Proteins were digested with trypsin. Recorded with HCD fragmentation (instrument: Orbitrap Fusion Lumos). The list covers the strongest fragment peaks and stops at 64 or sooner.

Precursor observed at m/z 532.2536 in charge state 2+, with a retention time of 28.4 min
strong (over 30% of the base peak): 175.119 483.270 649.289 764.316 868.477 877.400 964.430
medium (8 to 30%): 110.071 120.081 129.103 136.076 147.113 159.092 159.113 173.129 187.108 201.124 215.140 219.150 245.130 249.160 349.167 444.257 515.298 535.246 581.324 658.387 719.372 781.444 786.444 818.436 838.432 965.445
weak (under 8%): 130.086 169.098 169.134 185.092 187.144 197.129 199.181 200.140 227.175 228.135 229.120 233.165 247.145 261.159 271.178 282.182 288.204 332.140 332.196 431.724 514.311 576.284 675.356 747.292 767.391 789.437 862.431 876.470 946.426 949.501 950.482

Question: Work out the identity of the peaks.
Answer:
  175.12 y1
  349.17 y2
  535.25 y3
  649.29 y4
  764.32 y5
  877.40 y6
  964.43 y7
  187.11 b2
  332.14 y2-NH3
  747.29 y5-NH3
  946.43 y7-H2O
  169.10 b2-H2O
  282.18 b3-H2O
  159.11 a2
  173.13 int SI-CO
  201.12 int SI
  229.12 int ID
  159.09 imm(W)

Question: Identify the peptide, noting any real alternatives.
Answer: VSIDNWC[Propionamide]R (90%)